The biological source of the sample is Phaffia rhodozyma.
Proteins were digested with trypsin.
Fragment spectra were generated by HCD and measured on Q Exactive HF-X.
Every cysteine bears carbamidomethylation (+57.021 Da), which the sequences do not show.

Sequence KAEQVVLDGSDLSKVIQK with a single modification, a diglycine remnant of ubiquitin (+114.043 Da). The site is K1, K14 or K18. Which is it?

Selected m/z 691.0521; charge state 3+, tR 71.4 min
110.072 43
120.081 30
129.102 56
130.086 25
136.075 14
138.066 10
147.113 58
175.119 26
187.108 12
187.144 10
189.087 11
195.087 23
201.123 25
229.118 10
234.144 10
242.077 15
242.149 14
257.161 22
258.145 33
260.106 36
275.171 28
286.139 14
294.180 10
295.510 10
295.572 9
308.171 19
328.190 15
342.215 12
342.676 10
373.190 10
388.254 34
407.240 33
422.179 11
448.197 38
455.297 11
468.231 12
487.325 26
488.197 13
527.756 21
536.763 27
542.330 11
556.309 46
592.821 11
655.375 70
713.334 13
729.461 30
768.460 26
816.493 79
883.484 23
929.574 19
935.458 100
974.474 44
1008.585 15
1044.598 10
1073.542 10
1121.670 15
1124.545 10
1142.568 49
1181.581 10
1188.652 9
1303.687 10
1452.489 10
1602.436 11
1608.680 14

Placement on K14 fits y1 at 147.113, y2 at 275.171 and y3 at 388.254; placement on K18 does not. A modification at K14 accounts for b6 at 655.375, y6 at 816.493 and b11 at 1142.568, whereas one at K1 does not. The location is K14: KAEQVVLDGSDLSK(gg)VIQK.

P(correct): 99%
Peak identities: 129.102 is y1-H2O; 130.086 is y1-NH3; 147.113 is y1; 201.123 is int. LS; 229.118 is int. LD; 242.149 is int. IQ; 257.161 is y2-H2O; 258.145 is y2-NH3; 275.171 is y2; 286.139 is int. LDG; 328.190 is b6^2; 342.215 is int. K(gg)V; 388.254 is y3; 455.297 is int. K(gg)VI; 487.325 is y4; 542.330 is int. LSK(gg)V; 556.309 is b5; 655.375 is b6; 729.461 is y5; 768.460 is b7; 816.493 is y6; 883.484 is b8; 929.574 is y7; 1044.598 is y8; 1124.545 is b11-H2O; 1142.568 is b11; 1188.652 is y10; 1303.687 is y11